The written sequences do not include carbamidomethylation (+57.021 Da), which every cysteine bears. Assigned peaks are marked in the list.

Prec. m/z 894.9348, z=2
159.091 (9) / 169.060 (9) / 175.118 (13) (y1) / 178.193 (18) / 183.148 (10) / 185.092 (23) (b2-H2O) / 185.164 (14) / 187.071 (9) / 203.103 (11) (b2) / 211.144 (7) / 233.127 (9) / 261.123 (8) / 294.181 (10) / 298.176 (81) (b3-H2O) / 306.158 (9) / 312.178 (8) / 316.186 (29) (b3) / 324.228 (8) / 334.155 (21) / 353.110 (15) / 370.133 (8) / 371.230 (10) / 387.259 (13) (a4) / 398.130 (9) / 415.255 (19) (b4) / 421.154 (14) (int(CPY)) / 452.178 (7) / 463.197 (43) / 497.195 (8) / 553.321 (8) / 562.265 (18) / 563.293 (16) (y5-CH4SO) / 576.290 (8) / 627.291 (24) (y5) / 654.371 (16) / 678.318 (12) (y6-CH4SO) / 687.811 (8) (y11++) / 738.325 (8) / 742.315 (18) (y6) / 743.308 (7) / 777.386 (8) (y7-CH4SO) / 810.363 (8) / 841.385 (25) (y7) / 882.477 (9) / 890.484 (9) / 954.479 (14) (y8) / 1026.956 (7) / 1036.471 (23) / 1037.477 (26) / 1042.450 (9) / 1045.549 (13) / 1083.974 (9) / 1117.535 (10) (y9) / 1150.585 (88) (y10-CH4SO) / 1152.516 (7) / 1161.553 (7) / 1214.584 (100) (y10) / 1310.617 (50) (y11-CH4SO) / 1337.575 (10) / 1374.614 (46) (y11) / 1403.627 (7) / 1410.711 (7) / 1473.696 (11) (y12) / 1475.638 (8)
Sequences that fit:
* TTLVCPYLVDTGM[Oxidation]FR - near certain
Elemental formula: C79H125N19O24S2; Precursor mass error: -2.0 ppm; Share of listed intensity explained: 57%; Bonds covered: 10 of 14; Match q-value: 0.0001; From protein: Retinol dehydrogenase 10 (RDH10, Q8IZV5); Position in protein: 238-252

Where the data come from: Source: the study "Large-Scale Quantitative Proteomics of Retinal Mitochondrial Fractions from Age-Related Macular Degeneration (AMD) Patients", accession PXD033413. The sample was taken from Homo sapiens. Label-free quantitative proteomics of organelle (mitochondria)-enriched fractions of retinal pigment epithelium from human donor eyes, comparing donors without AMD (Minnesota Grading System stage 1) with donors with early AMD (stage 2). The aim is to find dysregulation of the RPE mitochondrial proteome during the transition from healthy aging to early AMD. The enzyme used for digestion was trypsin. Acquisition instrument: Orbitrap Fusion Lumos.